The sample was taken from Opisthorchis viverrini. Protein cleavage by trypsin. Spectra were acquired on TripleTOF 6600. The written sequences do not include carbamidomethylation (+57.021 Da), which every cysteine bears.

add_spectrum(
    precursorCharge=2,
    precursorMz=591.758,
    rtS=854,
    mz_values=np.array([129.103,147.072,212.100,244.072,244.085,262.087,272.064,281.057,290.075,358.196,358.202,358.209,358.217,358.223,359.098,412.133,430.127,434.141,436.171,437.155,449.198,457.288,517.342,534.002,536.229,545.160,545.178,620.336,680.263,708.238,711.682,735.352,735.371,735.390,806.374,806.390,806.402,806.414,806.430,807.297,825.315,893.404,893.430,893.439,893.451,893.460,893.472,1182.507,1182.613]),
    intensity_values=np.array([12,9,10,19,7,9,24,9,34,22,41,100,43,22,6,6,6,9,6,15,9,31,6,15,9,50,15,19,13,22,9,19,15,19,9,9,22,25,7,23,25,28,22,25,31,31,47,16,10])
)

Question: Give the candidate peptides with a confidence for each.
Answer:
  ECSADYVPNK	confident

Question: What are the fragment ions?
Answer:
129.103	y1-H2O
212.100	int PN
262.087	a2
272.064	b2-H2O
290.075	b2
358.209	y3
359.098	b3-H2O
430.127	b4-H2O
434.141	int CSAD
449.198	int ADYV
457.288	y4
545.160	b5-H2O
620.336	y5
708.238	b6-H2O
735.371	y6
806.402	y7
807.297	b7-H2O
825.315	b7
893.439	y8
1182.507	prec

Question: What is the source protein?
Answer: Lysosome-associated membrane glycoprotein 5 (X801_09541, A0A1S8WJP4), residues 245 to 254; number of other genes with the same peptide: 1.

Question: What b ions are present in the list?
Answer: b2 and b7.